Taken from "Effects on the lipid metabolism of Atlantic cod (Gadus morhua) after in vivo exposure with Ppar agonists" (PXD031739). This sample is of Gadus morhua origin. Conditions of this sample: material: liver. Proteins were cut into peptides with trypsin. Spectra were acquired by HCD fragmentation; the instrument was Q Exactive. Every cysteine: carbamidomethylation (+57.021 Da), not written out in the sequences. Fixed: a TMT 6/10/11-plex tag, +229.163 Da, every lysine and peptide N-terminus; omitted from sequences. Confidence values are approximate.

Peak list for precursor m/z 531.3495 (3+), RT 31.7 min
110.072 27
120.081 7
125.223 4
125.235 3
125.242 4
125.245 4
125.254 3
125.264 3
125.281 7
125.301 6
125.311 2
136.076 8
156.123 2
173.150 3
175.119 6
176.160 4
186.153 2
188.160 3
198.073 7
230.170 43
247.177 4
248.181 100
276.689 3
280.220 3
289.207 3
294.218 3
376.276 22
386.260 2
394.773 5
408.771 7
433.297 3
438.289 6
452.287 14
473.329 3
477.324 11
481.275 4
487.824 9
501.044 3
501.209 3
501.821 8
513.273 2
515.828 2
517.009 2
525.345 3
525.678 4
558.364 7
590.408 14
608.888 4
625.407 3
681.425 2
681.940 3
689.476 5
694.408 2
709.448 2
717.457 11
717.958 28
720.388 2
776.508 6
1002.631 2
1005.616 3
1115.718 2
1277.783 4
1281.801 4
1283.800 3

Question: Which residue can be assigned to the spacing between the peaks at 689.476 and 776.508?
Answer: The residue mass of serine (S) is 87.032, which matches the gap of 87.032.

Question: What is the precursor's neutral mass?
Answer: M = (m/z − 1.00728) × 3 = 1591.027 Da.

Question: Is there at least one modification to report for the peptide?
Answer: The answer is no.

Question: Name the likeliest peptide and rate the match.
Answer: KTQSVLTK
How sure: near certain, 99%

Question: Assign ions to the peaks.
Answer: cleaved tag = 230.170, b1(2+) = 294.218, y1 = 376.276, b3(2+) = 408.771, b4(2+) = 452.287, y2 = 477.324, b5(2+) = 501.821, precursor-H2O(3+) = 525.345, precursor-NH3(3+) = 525.678, b6(2+) = 558.364, y3 = 590.408, b7(2+) = 608.888, y4 = 689.476, y5 = 776.508, b5 = 1002.631, y7 = 1005.616, b6 = 1115.718

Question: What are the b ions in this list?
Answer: b1, b3, b4, b5, b6 and b7.

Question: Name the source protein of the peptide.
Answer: Obg-like ATPase 1 (OLA1, A0A8C4YXG3), residues 295 to 302; number of other genes with the same peptide: 1.

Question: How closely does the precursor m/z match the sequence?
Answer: Theoretical m/z = 531.3499, thus error = -0.7 ppm.

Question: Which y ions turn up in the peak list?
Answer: y1, y2, y3, y4, y5 and y7.